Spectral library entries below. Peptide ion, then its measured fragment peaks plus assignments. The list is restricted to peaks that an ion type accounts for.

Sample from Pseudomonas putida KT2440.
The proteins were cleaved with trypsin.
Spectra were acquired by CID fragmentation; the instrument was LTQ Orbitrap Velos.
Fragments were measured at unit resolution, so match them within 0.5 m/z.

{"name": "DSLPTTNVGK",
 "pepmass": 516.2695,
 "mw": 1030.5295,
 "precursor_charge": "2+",
 "mzs": [359.16, 413.53, 415.74, 518.50, 601.57, 619.53, 620.52, 698.60, 716.66, 828.47, 829.53, 830.53],
 "intensities": [854, 31, 921, 68, 24, 181, 51, 124, 999, 52, 145, 64],
 "assignment": ["y7 2+", "b4", "y8 2+", "y5", "y6-H2O", "y6", "y6 M+1", "y7-H2O", "y7", "b8", "y8", "y8 M+1"]}
Match probability: 0.99

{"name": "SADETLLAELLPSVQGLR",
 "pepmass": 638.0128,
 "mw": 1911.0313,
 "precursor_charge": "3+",
 "mzs": [345.33, 378.90, 435.45, 473.37, 522.40, 556.48, 572.43, 578.97, 659.52, 730.44, 756.48, 757.49, 930.48, 931.45, 1025.55, 1043.49, 1044.51, 1156.60, 1157.59],
 "intensities": [33, 210, 32, 39, 198, 35, 35, 366, 47, 45, 999, 402, 139, 59, 46, 318, 154, 67, 40],
 "assignment": ["y3", "y7 2+", "y8 2+", "y4", "b10 2+", "y10 2+", "y5", "b11 2+", "y6", "b7", "y7", "y7 M+1", "b9", "b9 M+1", "b10-H2O", "b10", "b10 M+1", "b11", "b11 M+1"]}
Match probability: 0.99

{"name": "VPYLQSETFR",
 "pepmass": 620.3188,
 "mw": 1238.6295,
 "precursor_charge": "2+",
 "mzs": [360.28, 423.28, 445.36, 473.31, 522.47, 552.24, 553.20, 570.93, 573.37, 583.43, 584.35, 639.30, 640.28, 749.39, 767.37, 768.35, 880.45, 881.45, 1043.44, 1044.46, 1140.53],
 "intensities": [49, 46, 53, 31, 27, 50, 22, 999, 27, 23, 29, 263, 63, 52, 353, 123, 272, 114, 197, 113, 29],
 "assignment": ["b3", "y3", "a4", "b4", "y8 2+", "y4", "y4 M+1", "y9 2+", "a5", "b5-H2O", "b5-NH3", "y5", "y5 M+1", "y6-H2O", "y6", "y6 M+1", "y7", "y7 M+1", "y8", "y8 M+1", "y9"]}
Match probability: 0.99

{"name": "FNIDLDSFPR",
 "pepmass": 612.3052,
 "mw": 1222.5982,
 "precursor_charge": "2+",
 "mzs": [245.26, 262.21, 272.28, 375.31, 419.36, 473.32, 490.28, 506.32, 507.30, 621.34, 622.34, 734.44, 735.54, 849.47, 850.44, 952.49, 962.52, 963.51],
 "intensities": [80, 419, 129, 110, 174, 120, 213, 323, 111, 572, 144, 439, 201, 999, 339, 83, 637, 265],
 "assignment": ["b2-NH3", "b2", "y2", "b3", "y3", "b4-NH3", "b4", "y4", "y4 M+1", "y5", "y5 M+1", "y6", "y6 M+1", "y7", "y7 M+1", "b8", "y8", "y8 M+1"]}
Match probability: 0.99